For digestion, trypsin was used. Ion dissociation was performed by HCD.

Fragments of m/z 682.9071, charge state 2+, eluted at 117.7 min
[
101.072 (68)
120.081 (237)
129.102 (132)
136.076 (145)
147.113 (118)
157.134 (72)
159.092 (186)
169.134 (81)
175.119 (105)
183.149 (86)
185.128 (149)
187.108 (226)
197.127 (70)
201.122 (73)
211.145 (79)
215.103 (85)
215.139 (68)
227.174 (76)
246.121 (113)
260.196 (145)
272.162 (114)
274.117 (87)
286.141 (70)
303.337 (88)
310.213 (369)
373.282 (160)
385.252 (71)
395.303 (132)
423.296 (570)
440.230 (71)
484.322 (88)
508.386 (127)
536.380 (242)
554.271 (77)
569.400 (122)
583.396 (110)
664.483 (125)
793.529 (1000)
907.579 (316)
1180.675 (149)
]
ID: LASWNPLVVLPR - almost certain
Elemental formula: C65H105N17O15 | Precursor error: +1.5 ppm | Cleavages seen: 8 of 11 | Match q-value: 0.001 | Precursor neutral mass: 1363.800 Da | Order taken from the database: L1-A2, P6-L7, L10-P11
Marked peaks:
y7: 793.529
int. PLV: 310.213
y8: 907.579
W immonium: 159.092
y10: 1180.675
b2: 185.128
b3: 272.162
y5: 583.396
y1: 175.119
y4: 484.322
b5-H2O: 554.271
a2: 157.134
y3: 385.252
b4-H2O: 440.230